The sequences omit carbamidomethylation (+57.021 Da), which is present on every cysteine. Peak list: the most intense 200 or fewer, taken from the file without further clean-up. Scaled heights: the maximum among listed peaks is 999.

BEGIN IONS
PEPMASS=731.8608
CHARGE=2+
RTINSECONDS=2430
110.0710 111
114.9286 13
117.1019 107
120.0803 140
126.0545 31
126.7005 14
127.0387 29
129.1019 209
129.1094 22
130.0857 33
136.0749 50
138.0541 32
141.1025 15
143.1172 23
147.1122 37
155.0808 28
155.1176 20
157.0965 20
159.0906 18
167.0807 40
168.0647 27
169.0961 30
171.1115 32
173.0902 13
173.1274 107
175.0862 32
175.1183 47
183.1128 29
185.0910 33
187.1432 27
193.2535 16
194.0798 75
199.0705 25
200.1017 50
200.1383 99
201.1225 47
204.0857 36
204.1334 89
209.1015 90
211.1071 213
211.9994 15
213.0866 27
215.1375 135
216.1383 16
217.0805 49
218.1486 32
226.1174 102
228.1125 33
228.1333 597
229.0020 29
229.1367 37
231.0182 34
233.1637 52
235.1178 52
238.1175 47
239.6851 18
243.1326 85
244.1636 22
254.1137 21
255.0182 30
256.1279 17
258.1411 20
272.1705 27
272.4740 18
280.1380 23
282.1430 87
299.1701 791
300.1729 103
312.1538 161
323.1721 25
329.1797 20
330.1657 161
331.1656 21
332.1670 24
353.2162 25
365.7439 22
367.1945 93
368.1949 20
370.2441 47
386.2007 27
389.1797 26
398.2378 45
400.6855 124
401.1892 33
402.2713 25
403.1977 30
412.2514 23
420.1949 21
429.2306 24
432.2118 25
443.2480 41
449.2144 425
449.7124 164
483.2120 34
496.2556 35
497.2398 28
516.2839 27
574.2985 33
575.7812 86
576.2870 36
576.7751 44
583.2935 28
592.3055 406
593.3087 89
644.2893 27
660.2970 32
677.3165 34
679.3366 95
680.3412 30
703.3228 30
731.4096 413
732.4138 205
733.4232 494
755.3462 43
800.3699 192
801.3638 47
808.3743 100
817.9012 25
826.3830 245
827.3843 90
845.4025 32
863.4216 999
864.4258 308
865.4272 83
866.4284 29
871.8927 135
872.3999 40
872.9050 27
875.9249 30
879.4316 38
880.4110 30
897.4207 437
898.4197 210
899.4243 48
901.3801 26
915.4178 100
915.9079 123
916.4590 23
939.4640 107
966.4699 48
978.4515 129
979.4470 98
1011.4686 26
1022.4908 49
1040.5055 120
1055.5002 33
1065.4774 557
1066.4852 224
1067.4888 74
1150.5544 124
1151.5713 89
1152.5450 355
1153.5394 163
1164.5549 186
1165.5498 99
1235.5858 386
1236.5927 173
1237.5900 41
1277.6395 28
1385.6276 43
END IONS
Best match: VQAVSDPSSPQYGK - 0.99
Modified residues: none | Calculated mass: 1461.7100 Da | Mass error: -2.0 ppm | Cleavages seen: 10 of 13 | Taxon: Homo sapiens
Matched peaks: 129.10 [y1-H2O], 130.09 [y1-NH3], 136.07 [immonium Y], 143.12 [internal AV-CO], 147.11 [y1], 157.10 [internal PS-CO], 167.08 [internal PS-H2O], 171.11 [internal AV], 185.09 [internal PS], 200.10 [internal QA], 200.14 [a2], 204.13 [y2], 211.11 [b2-NH3], 213.09 [internal DP], 226.12 [internal PQ], 228.13 [b2], 229.14 [b2 13C], 282.14 [b3-NH3], 299.17 [b3], 300.17 [b3 13C], 367.19 [y3], 368.19 [y3 13C], 370.24 [a4], 386.20 [internal QAVS], 389.18 [internal PQY], 398.24 [b4], 432.21 [y8++], 592.31 [y5], 593.31 [y5 13C], 660.30 [internal PSSPQY], 679.34 [y6], 680.34 [y6 13C], 863.42 [y8], 864.43 [y8 13C], 865.43 [y8 13C2], 866.43 [y8 13C3], 978.45 [y9], 979.45 [y9 13C], 1065.48 [y10], 1066.49 [y10 13C], 1067.49 [y10 13C2], 1164.55 [y11], 1165.55 [y11 13C], 1235.59 [y12], 1236.59 [y12 13C], 1237.59 [y12 13C2]

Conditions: Source organism: Homo sapiens. The fragmentation method was HCD.